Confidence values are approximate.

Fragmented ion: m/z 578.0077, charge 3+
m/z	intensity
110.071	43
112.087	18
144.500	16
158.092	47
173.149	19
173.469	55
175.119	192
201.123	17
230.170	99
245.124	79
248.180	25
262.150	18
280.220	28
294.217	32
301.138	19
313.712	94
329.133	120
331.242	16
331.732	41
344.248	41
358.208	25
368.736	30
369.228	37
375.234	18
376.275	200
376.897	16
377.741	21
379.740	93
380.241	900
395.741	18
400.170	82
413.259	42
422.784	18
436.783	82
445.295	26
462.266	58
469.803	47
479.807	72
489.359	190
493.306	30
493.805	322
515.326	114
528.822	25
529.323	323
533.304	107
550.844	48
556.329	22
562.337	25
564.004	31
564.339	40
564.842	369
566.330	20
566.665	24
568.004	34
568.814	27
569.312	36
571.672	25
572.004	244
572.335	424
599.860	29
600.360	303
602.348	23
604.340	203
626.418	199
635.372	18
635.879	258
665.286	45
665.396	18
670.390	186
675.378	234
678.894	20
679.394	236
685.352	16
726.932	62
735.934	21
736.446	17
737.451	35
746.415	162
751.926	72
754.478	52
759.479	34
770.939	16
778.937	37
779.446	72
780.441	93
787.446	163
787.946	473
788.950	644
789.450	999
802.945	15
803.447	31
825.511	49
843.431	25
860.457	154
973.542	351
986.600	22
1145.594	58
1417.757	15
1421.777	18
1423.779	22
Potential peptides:
* (tmt)-K(tmt)GN(deam)LNAAAASLSR (98%)
Modifications: a TMT 6/10/11-plex tag on the N-terminus, a TMT 6/10/11-plex tag on K1 and deamidation on N3
Elemental formula: C68[13C]8H132N20[15N]2O23
Error: -1.8 ppm
Matched intensity: 54%
Backbone bonds with an ion: 11 of 12
Species: Chaetomium thermophilum
Residues whose order the peaks leave open: G2-N3
Identified fragments:
- 112.087: imm R-NH3
- 158.092: y1-NH3
- 175.119: y1
- 201.123: int(SL)
- 230.170: intact tag
- 245.124: y2-NH3
- 262.150: y2
- 294.217: b1++
- 358.208: y3-NH3
- 375.234: y3
- 380.241: b3++
- 436.783: b4++
- 462.266: y4
- 493.805: b5++
- 529.323: b6++
- 533.304: y5
- 556.329: b7-NH3++
- 564.842: b7++
- 572.004: precursor-H2O+++
- 572.335: precursor-NH3+++
- 600.360: b8++
- 604.340: y6
- 635.879: b9++
- 670.390: b10-H2O++
- 675.378: y7
- 679.394: b10++
- 726.932: b11-H2O++
- 735.934: b11++
- 746.415: y8
- 759.479: b3
- 770.939: b12-NH3++
- 779.446: b12++
- 843.431: y9-NH3
- 860.457: y9
- 973.542: y10
- 986.600: b5
- 1145.594: y12

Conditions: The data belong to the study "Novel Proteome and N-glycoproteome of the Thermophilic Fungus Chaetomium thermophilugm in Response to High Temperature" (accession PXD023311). The analysed material came from Thermochaetoides thermophila. Sample conditions: strain: CGMCC 3.17990; material: mycelium; medium: CCM medium; time: 3 days growth; temperature: 30, 50 and 55 °C mixed in one TMT set; fraction: 2. Proteins were subjected to digestion with trypsin. Fragment spectra were generated by HCD and measured on Q Exactive Plus.